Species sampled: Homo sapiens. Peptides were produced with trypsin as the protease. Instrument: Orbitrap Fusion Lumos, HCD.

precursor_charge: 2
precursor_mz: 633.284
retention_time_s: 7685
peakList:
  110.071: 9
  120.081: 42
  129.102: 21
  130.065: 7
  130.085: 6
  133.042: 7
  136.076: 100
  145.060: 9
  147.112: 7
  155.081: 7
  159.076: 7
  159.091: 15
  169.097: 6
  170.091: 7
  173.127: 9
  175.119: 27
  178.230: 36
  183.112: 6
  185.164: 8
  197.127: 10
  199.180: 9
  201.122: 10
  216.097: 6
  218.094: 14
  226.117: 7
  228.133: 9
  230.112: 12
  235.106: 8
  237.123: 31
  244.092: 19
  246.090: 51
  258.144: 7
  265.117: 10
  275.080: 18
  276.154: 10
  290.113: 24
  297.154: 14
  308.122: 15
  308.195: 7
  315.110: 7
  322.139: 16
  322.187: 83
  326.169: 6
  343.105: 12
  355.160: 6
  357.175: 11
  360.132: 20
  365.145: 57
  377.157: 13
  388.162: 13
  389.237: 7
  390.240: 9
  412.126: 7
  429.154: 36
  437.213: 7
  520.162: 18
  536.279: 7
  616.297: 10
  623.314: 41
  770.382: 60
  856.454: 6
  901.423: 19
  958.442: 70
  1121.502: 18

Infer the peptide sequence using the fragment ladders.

The 2+ precursor at m/z 633.284 corresponds to a neutral mass of 1264.553 Da.

y-ion ladder, read starting at the C-terminus, from H2O plus a proton (19.018):
y1 175.119: +156.101 = R
y2 322.187: +147.068 = F
y3 437.213: +115.026 = D
y4 536.279: +99.066 = V
y5 623.314: +87.035 = S
y6 770.382: +147.068 = F
y7 901.423: +131.041 = M
y8 958.442: +57.019 = G
y9 1121.502: +163.060 = Y
From the last y ion to the whole peptide (MH+): 144.06 = possibly G + S

Here is the b series, read from the N-terminus and starting from a proton (1.007):
b? 145.060: +144.053 = possibly G + S
b? 308.122: +163.062 = Y
b? 365.145: +57.023 = G

Combined: [144.053 Da]YGMFSVDFR. These steps give only the mass of each gap.

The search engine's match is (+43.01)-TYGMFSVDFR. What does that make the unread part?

(+43.01)-T accounts for the 144.053 gap (calc. 144.053).
Its calculated mass is 1264.555 Da, and the precursor gives 1264.553.

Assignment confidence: 85%
Fragment ions:
* 120.081 = imm. F
* 136.076 = imm. Y
* 145.060 = b(1)
* 175.119 = y(1)
* 235.106 = internal FS
* 290.113 = b(2)-H2O
* 308.122 = b(2)
* 322.187 = y(2)
* 365.145 = b(3)
* 437.213 = y(3)
* 536.279 = y(4)
* 623.314 = y(5)
* 770.382 = y(6)
* 901.423 = y(7)
* 958.442 = y(8)
* 1121.502 = y(9)